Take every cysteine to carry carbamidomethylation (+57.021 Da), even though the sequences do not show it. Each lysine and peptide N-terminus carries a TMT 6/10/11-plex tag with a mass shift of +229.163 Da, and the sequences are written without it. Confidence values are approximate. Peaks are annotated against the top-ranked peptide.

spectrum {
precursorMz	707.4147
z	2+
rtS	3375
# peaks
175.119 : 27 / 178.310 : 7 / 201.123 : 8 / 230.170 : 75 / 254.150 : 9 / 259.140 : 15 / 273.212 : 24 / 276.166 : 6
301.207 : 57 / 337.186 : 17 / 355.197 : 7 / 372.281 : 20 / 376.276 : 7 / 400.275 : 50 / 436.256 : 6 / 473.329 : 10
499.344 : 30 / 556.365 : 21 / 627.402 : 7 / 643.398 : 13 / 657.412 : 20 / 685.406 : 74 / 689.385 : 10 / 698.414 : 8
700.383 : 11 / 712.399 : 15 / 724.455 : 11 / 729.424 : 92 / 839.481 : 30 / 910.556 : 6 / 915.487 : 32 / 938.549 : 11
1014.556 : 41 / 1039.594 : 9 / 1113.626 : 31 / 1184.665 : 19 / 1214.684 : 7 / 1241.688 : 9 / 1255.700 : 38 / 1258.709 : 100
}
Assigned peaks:
175.119,y1 +R
276.166,y2 +T
729.424,y7
915.487,y9 +GE
1014.556,y10 +V
1113.626,y11 +V
301.207,b1 +A
400.275,b2 +V
499.344,b3 +V
556.365,b4 +G
685.406,b5 +E
839.481,b7 +PG
938.549,b8 +V
1039.594,b9 +T
259.140,y2-NH3
712.399,y7-NH3
273.212,a1
372.281,a2
657.412,a5
910.556,a8
698.414,prec-H2O++
201.123,internal-VT
254.150,internal-PGV
355.197,internal-PGVT
230.170,whole tag
Rank 1: AVVGEPGVTVTR (confidence 99%)
PTMs: only the fixed ones
Chemical formula: C59[13C]4H109N16[15N]O19
Calculated mass: 1412.8190 Da
Precursor error: -2.9 ppm
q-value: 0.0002
Protein: Transketolase (Tkt, P40142)
Residues: 575-586
Protein's organism: Mus musculus
Precursor neutral mass: 1412.815 Da
Stretches of unproven order: P6-G7

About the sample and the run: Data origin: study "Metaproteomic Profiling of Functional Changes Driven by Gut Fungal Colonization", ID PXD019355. The sample comes from Mus musculus. The sample: material: jejunal tissue. Digestion was done with trypsin. The instrument in this experiment was Orbitrap Fusion Lumos; ions were fragmented by HCD.